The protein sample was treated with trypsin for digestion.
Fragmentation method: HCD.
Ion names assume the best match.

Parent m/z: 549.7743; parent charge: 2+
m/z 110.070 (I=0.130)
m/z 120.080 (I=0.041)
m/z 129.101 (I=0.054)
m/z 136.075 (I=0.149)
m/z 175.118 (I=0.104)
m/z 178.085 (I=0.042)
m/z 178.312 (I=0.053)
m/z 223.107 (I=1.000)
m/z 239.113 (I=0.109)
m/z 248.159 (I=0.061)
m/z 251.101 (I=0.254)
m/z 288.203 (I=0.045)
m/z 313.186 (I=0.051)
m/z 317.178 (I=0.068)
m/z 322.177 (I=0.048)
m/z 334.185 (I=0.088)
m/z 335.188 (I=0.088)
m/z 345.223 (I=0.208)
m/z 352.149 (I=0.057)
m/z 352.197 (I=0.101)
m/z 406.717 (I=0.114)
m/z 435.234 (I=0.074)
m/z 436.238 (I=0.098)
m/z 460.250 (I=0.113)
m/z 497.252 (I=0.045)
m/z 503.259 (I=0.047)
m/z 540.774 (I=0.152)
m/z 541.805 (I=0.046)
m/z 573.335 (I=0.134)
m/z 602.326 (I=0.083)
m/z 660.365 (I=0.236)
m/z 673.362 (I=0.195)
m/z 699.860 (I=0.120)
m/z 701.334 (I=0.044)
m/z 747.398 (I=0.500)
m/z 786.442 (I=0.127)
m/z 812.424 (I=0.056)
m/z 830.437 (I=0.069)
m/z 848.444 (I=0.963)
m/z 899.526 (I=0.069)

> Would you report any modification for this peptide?
No, there is none to report.

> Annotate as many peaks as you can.
223.107 is a2, 848.444 is y8, 747.398 is y7, 251.101 is b2, 660.365 is y6, 345.223 is y3, 136.075 is immonium Y, 573.335 is y5, 460.250 is y4, 175.118 is y1, 830.437 is y8-H2O, 352.149 is b3, 288.203 is y2, 497.252 is y9-H2O^2

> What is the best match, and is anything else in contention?
SYTSSLDGLR
Confidence: 99%